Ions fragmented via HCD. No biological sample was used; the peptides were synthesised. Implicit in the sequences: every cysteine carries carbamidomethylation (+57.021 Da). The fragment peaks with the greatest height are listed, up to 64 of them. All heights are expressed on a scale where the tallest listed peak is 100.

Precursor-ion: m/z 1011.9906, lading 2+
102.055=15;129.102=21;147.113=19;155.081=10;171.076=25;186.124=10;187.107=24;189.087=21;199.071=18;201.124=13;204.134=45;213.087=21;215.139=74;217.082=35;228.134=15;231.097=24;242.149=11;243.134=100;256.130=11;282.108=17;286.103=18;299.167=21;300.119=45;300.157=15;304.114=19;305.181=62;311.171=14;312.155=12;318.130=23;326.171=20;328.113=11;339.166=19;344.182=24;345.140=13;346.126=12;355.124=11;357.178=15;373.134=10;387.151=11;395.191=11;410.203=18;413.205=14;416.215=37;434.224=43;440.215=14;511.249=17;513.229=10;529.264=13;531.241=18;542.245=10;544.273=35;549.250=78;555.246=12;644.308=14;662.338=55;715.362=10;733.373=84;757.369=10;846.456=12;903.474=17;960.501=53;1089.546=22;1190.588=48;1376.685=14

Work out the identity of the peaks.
{"y(1) +K": 147.113, "y(2) +G": 204.134, "y(3) +T": 305.181, "y(4) +E": 434.224, "y(5) +D": 549.250, "y(6) +L": 662.338, "y(7) +A": 733.373, "y(8) +I": 846.456, "y(9) +G": 903.474, "y(10) +G": 960.501, "y(11) +E": 1089.546, "y(12) +T": 1190.588, "y(14) +SV": 1376.685, "b(2) +LE": 243.134, "b(3) +T": 344.182, "y(1)-18": 129.102, "y(2)-18": 186.124, "y(2)-17": 187.107, "y(4)-18": 416.215, "y(5)-18": 531.241, "y(7)-18": 715.362, "b(3)-18": 326.171, "b(4)-18": 413.205, "b(5)-18": 542.245, "a(2)": 215.139, "internal TS-18": 171.076, "internal TS": 189.087, "internal SE-18": 199.071, "internal VT": 201.124, "internal ET-18": 213.087, "internal SE": 217.082, "internal GGI": 228.134, "internal ET": 231.097, "internal GIA": 242.149, "internal SES-18": 286.103, "internal ETS-18": 300.119, "internal ALD": 300.157, "internal SES": 304.114, "internal ETS": 318.130, "internal DET-18": 328.113, "internal TEGG": 345.140, "internal DET": 346.126, "internal EGGI": 357.178, "imm(E)": 102.055}

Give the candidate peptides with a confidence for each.
LETSESSVTEGGIALDETGK
Posterior probability: 0.99
Other contenders: none

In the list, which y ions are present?
y1, y2, y3, y4, y5, y6, y7, y8, y9, y10, y11, y12 and y14.

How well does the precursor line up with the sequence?
With a calculated m/z of 1011.9893, the error comes to +1.3 ppm.